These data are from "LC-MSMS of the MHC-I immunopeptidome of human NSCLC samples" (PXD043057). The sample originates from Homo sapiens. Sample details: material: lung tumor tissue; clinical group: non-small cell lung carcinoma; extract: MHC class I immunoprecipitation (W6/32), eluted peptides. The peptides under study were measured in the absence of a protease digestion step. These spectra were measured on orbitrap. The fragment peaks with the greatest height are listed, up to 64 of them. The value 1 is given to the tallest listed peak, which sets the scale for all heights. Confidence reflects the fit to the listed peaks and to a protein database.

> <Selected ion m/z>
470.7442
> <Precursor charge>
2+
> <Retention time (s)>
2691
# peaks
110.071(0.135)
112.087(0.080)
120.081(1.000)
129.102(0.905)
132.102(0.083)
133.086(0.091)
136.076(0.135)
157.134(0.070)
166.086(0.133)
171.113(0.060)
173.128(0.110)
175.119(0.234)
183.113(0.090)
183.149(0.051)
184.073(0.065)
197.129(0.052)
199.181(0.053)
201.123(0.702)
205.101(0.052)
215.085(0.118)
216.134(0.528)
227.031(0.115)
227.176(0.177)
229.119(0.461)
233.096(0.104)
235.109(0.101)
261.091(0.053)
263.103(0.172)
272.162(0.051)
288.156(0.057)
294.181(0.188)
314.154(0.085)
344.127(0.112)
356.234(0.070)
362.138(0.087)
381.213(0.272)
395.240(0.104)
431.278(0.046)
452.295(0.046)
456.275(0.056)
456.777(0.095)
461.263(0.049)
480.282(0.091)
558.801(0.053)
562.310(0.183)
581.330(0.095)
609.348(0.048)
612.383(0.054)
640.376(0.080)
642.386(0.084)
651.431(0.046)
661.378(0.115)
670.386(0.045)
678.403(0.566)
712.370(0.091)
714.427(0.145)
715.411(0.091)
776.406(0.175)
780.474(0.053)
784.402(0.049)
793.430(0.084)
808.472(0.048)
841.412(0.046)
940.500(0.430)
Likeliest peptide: VEMTVSKF 99%
Mods: none | Precursor error: +0.3 ppm | Matched intensity: 34% | Source protein: Queuine tRNA-ribosyltransferase accessory subunit 2 (QTRT2, Q9H974) | Residues: 122-129 | Order taken from the database: none
Peaks accounted for:
120.081: immonium F
166.086: y1
201.123: a2
229.119: b2
288.156: int TVS
294.181: y2
344.127: int EMT-H2O
362.138: int EMT
381.213: y3
480.282: y4
581.330: y5
712.370: y6
841.412: y7